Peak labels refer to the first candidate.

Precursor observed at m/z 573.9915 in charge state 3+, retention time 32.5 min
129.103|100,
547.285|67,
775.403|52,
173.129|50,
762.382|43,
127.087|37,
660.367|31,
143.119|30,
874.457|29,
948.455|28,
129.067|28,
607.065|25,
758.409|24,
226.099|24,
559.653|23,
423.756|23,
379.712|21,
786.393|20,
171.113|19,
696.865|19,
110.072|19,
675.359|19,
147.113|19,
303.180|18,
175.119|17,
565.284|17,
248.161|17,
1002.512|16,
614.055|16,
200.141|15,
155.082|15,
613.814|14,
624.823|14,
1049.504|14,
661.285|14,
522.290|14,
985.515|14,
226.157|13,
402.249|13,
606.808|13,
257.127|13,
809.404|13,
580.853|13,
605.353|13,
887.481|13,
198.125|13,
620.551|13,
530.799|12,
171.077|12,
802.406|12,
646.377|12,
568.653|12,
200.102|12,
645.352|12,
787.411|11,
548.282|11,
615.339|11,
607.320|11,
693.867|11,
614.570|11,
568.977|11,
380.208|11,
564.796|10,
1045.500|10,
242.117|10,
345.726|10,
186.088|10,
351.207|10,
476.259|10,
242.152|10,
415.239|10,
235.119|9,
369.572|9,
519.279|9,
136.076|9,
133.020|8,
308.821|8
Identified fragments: imm(H) (110.072); y1-H2O (129.103); y1 (147.113); y2 (248.161); b5(2+) (303.180); b6-NH3(2+) (351.207); b7-NH3(2+) (415.239); b7(2+) (423.756); internal-PHIQ (476.259); b9-NH3(2+) (522.290); b9(2+) (530.799); y6 (547.285); b5 (605.353); y7 (660.367); y13(2+) (675.359); y8 (775.403); y9 (874.457); y10 (1002.512)
Plausible peptides:
  K(carb)AKPHIQVDIGGGQTK (50%)
  KAK(carb)PHIQVDIGGGQTK (30%)
Positional isomers that this scan does not fully resolve.

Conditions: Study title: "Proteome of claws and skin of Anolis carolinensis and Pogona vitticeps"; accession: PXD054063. The study's record names Anolis carolinensis and Pogona vitticeps. Tissue lysed in urea/thiourea/CHAPSO/DTT at 70 °C, homogenized, reduced, alkylated, SP3 bead cleanup, trypsin/LysC digestion, SPE; nano-LC Ultimate 3000 with Orbitrap Exploris 480 and FAIMS. Sample conditions: material: back skin. The protease used was trypsin. The measurements used Orbitrap Exploris 480 as the mass spectrometer and HCD for fragmentation.